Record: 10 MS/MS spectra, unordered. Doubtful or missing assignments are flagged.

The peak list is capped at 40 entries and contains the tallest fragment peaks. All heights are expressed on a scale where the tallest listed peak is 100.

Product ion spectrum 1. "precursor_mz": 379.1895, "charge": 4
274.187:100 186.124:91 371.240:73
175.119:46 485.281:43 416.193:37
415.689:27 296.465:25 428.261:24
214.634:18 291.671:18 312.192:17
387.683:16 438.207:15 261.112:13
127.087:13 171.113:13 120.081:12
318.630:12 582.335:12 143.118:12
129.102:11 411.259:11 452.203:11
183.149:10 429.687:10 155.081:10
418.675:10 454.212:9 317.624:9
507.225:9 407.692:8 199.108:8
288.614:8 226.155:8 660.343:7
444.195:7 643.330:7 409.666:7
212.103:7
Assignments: nothing assigned
Sequence: not identified

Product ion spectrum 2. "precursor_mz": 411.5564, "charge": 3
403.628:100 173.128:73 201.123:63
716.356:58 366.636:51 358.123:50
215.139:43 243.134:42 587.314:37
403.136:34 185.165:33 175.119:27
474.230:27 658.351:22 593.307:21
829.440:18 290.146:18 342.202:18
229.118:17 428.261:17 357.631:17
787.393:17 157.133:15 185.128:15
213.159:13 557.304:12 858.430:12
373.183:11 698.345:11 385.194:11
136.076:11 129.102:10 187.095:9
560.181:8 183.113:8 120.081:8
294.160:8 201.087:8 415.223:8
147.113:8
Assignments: 147.113 is y1 +K, 373.183 is b3 +TDR, 187.095 is b3²⁺, 587.314 is b5 +LT, 294.160 is b5²⁺, 658.351 is b6 +A, 787.393 is b7 +E, 129.102 is y1-H2O, 557.304 is y4-H2O, 385.194 is b7-H2O²⁺
Sequence: TDRLTAEIWK [low]

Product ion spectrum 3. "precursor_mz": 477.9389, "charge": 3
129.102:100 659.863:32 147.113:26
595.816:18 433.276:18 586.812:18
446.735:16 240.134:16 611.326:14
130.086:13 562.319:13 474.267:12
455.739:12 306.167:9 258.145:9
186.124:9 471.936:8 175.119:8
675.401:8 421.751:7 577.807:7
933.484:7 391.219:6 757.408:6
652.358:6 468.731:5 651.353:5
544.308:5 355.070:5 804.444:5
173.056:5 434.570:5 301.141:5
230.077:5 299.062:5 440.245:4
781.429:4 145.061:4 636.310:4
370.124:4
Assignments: 147.113 is y1 +K, 433.276 is y4 +KAS, 675.401 is y6 +E[Methyl]V, 595.816 is y11²⁺, 652.358 is y12²⁺ +L, 757.408 is b7, 129.102 is y1-H2O, 130.086 is y1-NH3, 586.812 is y11-H2O²⁺, 471.936 is precursor-H2O³⁺
Sequence: KLEADSLE[Methyl]VKASK [very low]

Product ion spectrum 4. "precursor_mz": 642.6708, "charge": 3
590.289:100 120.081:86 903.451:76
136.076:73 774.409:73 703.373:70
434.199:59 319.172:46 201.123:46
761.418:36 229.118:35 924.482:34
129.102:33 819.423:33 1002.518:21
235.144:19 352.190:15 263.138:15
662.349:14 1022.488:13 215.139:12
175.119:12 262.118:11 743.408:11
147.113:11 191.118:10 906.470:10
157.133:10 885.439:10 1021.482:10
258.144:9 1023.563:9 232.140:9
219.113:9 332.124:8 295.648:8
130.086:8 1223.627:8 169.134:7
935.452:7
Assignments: 175.119 is y1 +R, 232.140 is y2 +G, 319.172 is y3 +S, 434.199 is y4 +D, 590.289 is y5 +K[Formyl], 295.648 is y5²⁺, 703.373 is y6 +I, 352.190 is y6²⁺, 774.409 is y7 +A, 903.451 is y8 +E, 1002.518 is y9 +V, 662.349 is b6, 761.418 is b7 +V, 924.482 is b8 +Y, 1223.627 is b11 +VEA, 885.439 is y8-H2O, 743.408 is b7-H2O, 906.470 is b8-H2O, 191.118 is int FA-CO, 201.123 is int TV, 219.113 is int FA, 229.118 is int VE, 235.144 is int VY-CO, 263.138 is int VY, 120.081 is F immonium, 136.076 is Y immonium
Sequence: VKDFATVYVEAIK[Formyl]DSGR [high]
Precursor error: +0.6 ppm | Share of listed intensity explained: 83%

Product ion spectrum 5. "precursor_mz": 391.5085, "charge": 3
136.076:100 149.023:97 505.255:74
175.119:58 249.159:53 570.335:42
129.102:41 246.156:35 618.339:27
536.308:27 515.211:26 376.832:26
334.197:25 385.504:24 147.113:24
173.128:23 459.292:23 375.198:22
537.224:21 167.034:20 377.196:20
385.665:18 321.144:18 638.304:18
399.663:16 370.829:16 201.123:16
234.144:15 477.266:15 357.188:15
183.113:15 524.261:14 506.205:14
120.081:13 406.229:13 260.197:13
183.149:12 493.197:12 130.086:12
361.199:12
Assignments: 175.119 is y1 +R, 246.156 is y2 +A, 375.198 is y3 +E, 537.224 is y9²⁺, 201.123 is b2 +VT, 357.188 is y3-H2O, 183.113 is b2-H2O, 173.128 is a2, 385.504 is precursor-H2O³⁺
Sequence: VTLTSEEEAR plus a calcium ion in place of two protons (+37.947 Da), site not determined [high]

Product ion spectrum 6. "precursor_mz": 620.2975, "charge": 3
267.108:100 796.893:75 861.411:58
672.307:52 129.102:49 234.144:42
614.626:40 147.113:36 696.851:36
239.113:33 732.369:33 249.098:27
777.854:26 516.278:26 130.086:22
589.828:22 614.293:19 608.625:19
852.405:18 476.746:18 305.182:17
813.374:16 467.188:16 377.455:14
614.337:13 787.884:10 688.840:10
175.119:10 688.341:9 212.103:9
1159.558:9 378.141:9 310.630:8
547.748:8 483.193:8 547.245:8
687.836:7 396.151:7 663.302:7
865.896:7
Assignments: 147.113 is y1 +K, 234.144 is y2 +S, 305.182 is y3 +A, 516.278 is y5 +PN, 696.851 is y13²⁺, 732.369 is y14²⁺ +A, 796.893 is y15²⁺ +E, 861.411 is y16²⁺ +E, 267.108 is b2 +HE, 396.151 is b3 +E, 467.188 is b4 +A, 672.307 is b12²⁺, 777.854 is b14²⁺ +PN, 813.374 is b15²⁺ +A, 129.102 is y1-H2O, 130.086 is y1-NH3, 688.341 is y13-NH3²⁺, 787.884 is y15-H2O²⁺, 852.405 is y16-H2O²⁺, 249.098 is b2-H2O, 378.141 is b3-H2O, 663.302 is b12-H2O²⁺, 239.113 is a2, 614.293 is precursor-H2O³⁺, 614.626 is precursor-NH3³⁺, 212.103 is int NP, 688.840 is y13-NH3²⁺ M+1
Sequence: HEEAP[Oxidation]GHRPTTNPNASK [low]; HEEAPGH[Oxidation]RPTTNPNASK [very low]

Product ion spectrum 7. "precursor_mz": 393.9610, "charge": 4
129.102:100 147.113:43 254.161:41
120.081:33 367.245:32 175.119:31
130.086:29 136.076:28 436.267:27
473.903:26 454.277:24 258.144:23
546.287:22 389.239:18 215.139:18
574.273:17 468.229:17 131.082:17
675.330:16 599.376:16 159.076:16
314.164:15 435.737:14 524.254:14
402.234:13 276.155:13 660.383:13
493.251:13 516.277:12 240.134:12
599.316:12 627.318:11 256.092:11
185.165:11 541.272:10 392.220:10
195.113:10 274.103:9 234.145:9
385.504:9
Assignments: 147.113 is y1 +K, 234.145 is y2 +S, 402.234 is y4 +PA, 516.277 is y5 +N, 254.161 is b2 +RP, 367.245 is b3 +I, 454.277 is b4 +S, 129.102 is y1-H2O, 130.086 is y1-NH3, 175.119 is b3-H2O²⁺, 436.267 is b4-H2O
Sequence: RPISAESAIMNPASK via the M+1 peak [very high]
Share of listed intensity explained: 44%

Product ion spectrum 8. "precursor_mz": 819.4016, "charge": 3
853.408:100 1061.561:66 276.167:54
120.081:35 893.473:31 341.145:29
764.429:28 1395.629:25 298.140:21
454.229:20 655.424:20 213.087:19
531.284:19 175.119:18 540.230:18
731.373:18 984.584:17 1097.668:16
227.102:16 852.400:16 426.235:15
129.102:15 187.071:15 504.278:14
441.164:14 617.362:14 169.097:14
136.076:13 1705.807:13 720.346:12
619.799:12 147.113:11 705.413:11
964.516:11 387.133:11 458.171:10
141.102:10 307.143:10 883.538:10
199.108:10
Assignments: 175.119 is y1 +R, 276.167 is y2 +T, 504.278 is y4 +ID, 617.362 is y5 +I, 764.429 is y6 +F, 893.473 is y7 +E, 964.516 is y8 +A, 1061.561 is y9 +P, 531.284 is y9²⁺, 1395.629 is b13, 169.097 is b2-H2O, 298.140 is int EPA, 120.081 is F immonium
Sequence: VSGQGLHEGH[Oxidation]TFEPAEFIIDTR [very low]; VSGQGLH[Oxidation]EGHTFEPAEFIIDTR [very low]

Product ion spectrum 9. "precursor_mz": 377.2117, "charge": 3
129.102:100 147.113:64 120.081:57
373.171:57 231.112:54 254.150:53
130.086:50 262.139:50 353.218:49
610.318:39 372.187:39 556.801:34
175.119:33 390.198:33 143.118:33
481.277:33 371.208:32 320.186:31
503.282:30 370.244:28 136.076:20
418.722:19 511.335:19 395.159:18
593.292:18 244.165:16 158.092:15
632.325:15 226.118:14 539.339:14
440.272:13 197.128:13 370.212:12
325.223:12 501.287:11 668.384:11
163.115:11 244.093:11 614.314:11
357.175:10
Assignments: 147.113 is y1 +K, 262.139 is y2 +D, 390.198 is y3 +Q, 503.282 is y4 +L, 632.325 is y5 +E, 501.287 is y8²⁺ +K[Methyl]VQ, 370.244 is b3 +QK[Methyl]V, 129.102 is y1-H2O, 130.086 is y1-NH3, 372.187 is y3-H2O, 373.171 is y3-NH3, 614.314 is y5-H2O, 254.150 is b2-NH3, 353.218 is b3-NH3, 481.277 is b4-NH3, 610.318 is b5-NH3, 371.208 is precursor-H2O³⁺, 244.093 is int QD, 357.175 is int VQE
Sequence: QK[Methyl]VQELQDK [high]
Precursor error: -0.5 ppm | Share of listed intensity explained: 60%

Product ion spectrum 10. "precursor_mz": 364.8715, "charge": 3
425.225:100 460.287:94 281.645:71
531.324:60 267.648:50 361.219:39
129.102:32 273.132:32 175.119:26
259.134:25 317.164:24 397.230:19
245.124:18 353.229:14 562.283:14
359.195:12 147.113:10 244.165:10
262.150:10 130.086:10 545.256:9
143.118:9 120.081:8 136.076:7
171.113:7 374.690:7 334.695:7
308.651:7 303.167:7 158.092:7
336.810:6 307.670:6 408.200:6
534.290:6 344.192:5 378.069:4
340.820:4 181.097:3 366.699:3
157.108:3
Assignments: 175.119 is y1 +R, 262.150 is y2 +S, 361.219 is y3 +V, 460.287 is y4 +V, 531.324 is y5 +A, 334.695 is y6²⁺ +H, 425.225 is b4, 562.283 is b5 +H, 281.645 is b5²⁺, 317.164 is b6²⁺ +A, 366.699 is b7²⁺ +V, 157.108 is y1-H2O, 158.092 is y1-NH3, 245.124 is y2-NH3, 344.192 is y3-NH3, 408.200 is b4-NH3, 545.256 is b5-NH3, 273.132 is b5-NH3²⁺, 308.651 is b6-NH3²⁺, 397.230 is a4, 534.290 is a5, 359.195 is precursor-NH3³⁺, 143.118 is int AV-CO, 171.113 is int AV
Sequence: RGPNHAVVSR [very high]
Precursor error: -2.0 ppm | Share of listed intensity explained: 74%

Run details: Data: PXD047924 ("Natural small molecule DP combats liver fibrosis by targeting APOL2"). The sample is from Homo sapiens. For digestion, trypsin was used. For these measurements the instrument was Q Exactive and fragmentation was done by HCD.